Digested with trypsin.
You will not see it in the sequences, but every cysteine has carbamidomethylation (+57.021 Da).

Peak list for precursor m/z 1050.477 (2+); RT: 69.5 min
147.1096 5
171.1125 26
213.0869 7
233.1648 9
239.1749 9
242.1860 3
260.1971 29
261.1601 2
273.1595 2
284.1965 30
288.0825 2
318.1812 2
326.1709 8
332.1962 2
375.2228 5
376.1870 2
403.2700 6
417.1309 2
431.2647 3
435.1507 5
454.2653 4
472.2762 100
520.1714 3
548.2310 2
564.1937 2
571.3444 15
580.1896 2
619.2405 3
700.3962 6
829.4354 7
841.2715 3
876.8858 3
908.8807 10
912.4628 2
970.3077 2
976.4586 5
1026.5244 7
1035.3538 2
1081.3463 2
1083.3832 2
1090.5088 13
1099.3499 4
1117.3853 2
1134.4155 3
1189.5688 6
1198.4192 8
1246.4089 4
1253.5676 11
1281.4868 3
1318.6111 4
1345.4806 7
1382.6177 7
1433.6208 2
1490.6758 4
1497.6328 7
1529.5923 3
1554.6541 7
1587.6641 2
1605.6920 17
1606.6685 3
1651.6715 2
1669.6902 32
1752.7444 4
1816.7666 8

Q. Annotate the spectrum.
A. y2 at 260.1971; y3 at 375.2228; y4 at 472.2762; y5 at 571.3444; y6 at 700.3962; y7 at 829.4354; y8 at 976.4586; y9 at 1090.5088; y10 at 1253.5676; y11 at 1382.6177; y12 at 1497.6328; y13 at 1554.6541; y14 at 1669.6902; y15 at 1816.7666; y15 2+ at 908.8807; b2 at 171.1125; b3 at 284.1965; b4 at 431.2647; b13 at 1529.5923; y2-H2O at 242.1860; y4-H2O at 454.2653; y8-CH4SO at 912.4628; y10-CH4SO at 1189.5688; y11-CH4SO at 1318.6111; y14-CH4SO at 1605.6920; y14-H2O at 1651.6715; y15-CH4SO 2+ at 876.8858; a4 at 403.2700; internal PD at 213.0869; internal LF-CO at 233.1648; internal LF at 261.1601; internal N(+0.98)GD at 288.0825; internal EVP at 326.1709; internal ALF at 332.1962; internal LFN(+0.98) at 376.1870; internal FN(+0.98)GD at 435.1507; internal NM(+15.99)EE at 520.1714

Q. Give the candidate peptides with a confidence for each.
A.
- VALFN(+0.98)GDEYNM(+15.99)EEVPDLK | very high

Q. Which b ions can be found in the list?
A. b2, b3, b4 and b13.

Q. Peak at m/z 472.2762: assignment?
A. Assignment for m/z 472.2762: y4, i.e. the last 4 residues (PDLK), charge 1+.

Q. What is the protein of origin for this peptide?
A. tyrosinase (SMACR_01459, A0A8S8ZTB1), residues 685 to 702.